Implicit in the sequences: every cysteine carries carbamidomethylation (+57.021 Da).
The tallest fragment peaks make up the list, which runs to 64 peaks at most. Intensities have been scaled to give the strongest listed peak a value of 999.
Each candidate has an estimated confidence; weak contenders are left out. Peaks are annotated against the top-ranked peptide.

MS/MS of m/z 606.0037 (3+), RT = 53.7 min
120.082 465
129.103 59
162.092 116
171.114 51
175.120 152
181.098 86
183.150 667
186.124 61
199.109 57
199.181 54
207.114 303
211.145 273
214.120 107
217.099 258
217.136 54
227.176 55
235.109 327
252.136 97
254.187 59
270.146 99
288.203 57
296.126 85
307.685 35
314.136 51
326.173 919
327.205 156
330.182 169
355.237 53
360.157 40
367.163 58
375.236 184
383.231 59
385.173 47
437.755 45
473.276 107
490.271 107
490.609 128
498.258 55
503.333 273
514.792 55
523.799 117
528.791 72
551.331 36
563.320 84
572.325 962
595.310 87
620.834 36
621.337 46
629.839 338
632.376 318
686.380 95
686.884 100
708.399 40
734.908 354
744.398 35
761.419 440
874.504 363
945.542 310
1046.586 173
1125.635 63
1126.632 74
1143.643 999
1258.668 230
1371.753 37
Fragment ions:
- 1143.643: y10
- 572.325: y10 2+
- 326.173: PLD internal
- 183.150: IP-CO internal
- 120.082: imm(F)
- 761.419: y6
- 874.504: y7
- 734.908: y13 2+
- 629.839: y11 2+
- 235.109: b2
- 632.376: y5
- 945.542: y8
- 207.114: a2
- 211.145: IP internal
- 503.333: y4
- 217.099: b2-H2O
- 1258.668: y11
- 375.236: y3
- 1046.586: y9
- 330.182: b3-H2O
- 175.120: y1
- 490.609: y13 3+ 13C
- 523.799: y9 2+
- 490.271: y13 3+
- 473.276: y8 2+
- 686.884: y12 2+ 13C
- 270.146: PTA internal
- 252.136: PTA-H2O internal
- 686.380: y12 2+
- 595.310: PLDPTA internal
- 181.098: PT-H2O internal
- 296.126: DPT-H2O internal
- 563.320: y10-H2O 2+
- 1126.632: y10-H2O 13C
- 1125.635: y10-H2O
- 383.231: PTAL internal
- 288.203: y2
- 199.109: PT internal
- 514.792: y9-H2O 2+
- 314.136: DPT internal
- 171.114: PT-CO internal
- 385.173: DPTA internal
- 621.337: y11-H2O 2+ 13C
- 437.755: y7 2+
- 1371.753: y12
- 620.834: y11-H2O 2+
- 744.398: y6-NH3
- 307.685: y5-H2O 2+
Proposed sequence: FSIPLDPTALEEKSLR
Est. probability: 99%
Other possibilities: -
Modified residues: none
Formula: C82H134N20O26
Monoisotopic mass: 1814.9778 Da
Intensity explained: 91%
Backbone bonds with an ion: 14 of 15
Organism: Homo sapiens

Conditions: The origin of the sample is Homo sapiens. Proteins were cut into peptides with trypsin. Fragmentation method: HCD.